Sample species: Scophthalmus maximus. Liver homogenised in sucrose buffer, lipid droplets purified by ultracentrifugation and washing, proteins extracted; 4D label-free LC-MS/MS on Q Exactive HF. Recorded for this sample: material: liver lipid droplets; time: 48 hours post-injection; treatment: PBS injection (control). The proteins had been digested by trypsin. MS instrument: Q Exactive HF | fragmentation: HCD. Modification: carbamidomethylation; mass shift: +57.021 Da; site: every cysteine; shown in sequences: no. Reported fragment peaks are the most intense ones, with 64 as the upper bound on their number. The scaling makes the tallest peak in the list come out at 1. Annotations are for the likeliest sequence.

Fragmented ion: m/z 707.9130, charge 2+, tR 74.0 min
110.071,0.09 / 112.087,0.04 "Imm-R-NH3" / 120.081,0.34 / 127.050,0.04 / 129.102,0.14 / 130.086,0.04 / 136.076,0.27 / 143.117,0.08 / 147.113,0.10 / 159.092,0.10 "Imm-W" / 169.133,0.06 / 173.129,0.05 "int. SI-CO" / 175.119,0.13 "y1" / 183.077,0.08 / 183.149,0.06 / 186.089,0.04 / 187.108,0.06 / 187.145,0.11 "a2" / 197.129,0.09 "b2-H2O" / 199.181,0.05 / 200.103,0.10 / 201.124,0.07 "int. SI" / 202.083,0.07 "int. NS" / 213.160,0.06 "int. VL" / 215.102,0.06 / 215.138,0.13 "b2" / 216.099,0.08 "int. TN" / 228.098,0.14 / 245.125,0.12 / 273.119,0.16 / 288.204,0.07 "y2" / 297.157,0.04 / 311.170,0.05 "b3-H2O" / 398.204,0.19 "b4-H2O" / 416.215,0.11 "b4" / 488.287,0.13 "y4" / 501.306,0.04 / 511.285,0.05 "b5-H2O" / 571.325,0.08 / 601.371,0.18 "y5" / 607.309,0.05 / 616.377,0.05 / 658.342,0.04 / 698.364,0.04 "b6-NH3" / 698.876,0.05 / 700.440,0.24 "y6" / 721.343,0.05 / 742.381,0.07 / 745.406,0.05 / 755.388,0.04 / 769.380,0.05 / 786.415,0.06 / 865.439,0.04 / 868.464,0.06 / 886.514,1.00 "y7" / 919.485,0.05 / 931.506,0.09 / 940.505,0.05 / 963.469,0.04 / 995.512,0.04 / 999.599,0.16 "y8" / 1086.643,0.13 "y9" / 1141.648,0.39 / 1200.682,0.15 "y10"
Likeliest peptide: LTNSIWVLAELR [very likely]
Elemental formula: C65H107N17O18
Calculated monoisotopic mass: 1413.7980 Da
Precursor error: +9.5 ppm
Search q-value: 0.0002
Neutral mass: 1413.811 Da